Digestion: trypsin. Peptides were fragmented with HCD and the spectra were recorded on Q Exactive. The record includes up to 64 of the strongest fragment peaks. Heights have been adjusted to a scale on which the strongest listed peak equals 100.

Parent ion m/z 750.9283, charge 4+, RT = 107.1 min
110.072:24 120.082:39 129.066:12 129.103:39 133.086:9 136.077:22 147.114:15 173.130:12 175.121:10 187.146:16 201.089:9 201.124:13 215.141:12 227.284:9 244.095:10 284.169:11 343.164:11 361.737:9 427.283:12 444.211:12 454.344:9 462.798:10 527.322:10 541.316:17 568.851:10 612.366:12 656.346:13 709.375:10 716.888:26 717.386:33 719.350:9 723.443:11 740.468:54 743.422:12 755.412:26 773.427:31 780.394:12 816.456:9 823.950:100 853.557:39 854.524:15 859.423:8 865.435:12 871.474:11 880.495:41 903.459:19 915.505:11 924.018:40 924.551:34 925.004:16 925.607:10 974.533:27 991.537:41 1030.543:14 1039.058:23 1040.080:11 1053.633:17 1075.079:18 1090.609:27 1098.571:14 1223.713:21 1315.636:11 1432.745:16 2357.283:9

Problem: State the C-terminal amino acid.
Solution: That is lysine (K).

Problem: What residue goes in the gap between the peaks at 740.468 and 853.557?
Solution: The match is leucine or isoleucine (L/I): gap 113.089, residue mass 113.084.

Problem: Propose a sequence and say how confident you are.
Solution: KIVLATNIAETSITINDIVHVVDSGLHK
Match probability: 0.99
Also possible: n/a

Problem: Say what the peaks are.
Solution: 110.072 is imm(H) | 129.103 is y1-18 | 147.114 is y1 | 173.130 is int. SI-28 | 187.146 is int. IT-28 | 201.089 is int. AE | 201.124 is int. SI | 215.141 is int. IT | 284.169 is y2 | 343.164 is int. IND | 361.737 is b7-18^2 | 427.283 is b8^2 | 444.211 is int. TIND | 454.344 is b4 | 462.798 is b9^2 | 527.322 is b10^2 | 541.316 is y5 | 568.851 is b11-18^2 | 612.366 is b12-18^2 | 656.346 is y6 | 716.888 is y13^2 | 717.386 is y13^2 13C | 723.443 is b7-17 | 740.468 is b7 | 755.412 is y7 | 773.427 is y14^2 | 823.950 is y15^2 | 853.557 is b8 | 871.474 is y16-18^2 | 880.495 is y16^2 | 915.505 is y17-17^2 | 924.018 is y17^2 | 974.533 is y18^2 | 991.537 is y9 | 1030.543 is y19-17^2 | 1039.058 is y19^2 | 1053.633 is b10 | 1090.609 is y10 | 1223.713 is b12-18 | 1432.745 is y13 | 2357.283 is y22-18

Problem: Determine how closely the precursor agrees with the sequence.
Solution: The theoretical value, m/z 750.9237, yields a relative error of +6.2 ppm.

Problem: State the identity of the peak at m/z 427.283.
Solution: That peak, m/z 427.283, is b8^2: the first 8 residues (KIVLATNI), charge 2+.